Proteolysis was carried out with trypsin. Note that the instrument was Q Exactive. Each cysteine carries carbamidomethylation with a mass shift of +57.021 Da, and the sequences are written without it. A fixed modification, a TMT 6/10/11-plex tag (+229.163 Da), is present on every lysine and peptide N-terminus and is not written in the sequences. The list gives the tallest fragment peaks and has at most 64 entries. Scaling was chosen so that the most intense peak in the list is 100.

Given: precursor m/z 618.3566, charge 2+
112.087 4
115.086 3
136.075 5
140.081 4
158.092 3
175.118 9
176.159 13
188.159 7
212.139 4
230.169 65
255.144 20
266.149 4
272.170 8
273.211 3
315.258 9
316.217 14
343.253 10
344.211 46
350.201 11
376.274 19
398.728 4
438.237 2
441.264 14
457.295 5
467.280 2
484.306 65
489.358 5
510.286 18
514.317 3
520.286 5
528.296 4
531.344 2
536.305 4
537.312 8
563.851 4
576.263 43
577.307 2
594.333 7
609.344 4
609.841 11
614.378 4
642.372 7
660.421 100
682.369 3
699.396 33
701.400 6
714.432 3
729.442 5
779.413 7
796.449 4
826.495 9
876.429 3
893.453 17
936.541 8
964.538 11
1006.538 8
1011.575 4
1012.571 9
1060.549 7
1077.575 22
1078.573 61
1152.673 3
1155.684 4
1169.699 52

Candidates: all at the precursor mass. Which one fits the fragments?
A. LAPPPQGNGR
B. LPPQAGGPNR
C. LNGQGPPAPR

C, LNGQGPPAPR. b and y ions matched in the spectrum: 3 for A, 3 for B and 13 for C.

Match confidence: almost certain
Fragment assignments: 230.169 is whole tag; 699.396 is b5; 255.144 is y2-NH3; 893.453 is y9; 609.841 is parent-NH3^2; 964.538 is b8; 343.253 is b1; 315.258 is a1; 175.118 is y1; 537.312 is y5; 272.170 is y2; 936.541 is a8; 642.372 is b4; 594.333 is y6; 779.413 is y8; 520.286 is y5-NH3; 457.295 is b2; 614.378 is a4; 112.087 is imm R-NH3; 266.149 is int PPA; 609.344 is parent-H2O^2; 796.449 is b6; 514.317 is b3; 682.369 is b5-NH3; 158.092 is y1-NH3; 876.429 is y9-NH3; 577.307 is y6-NH3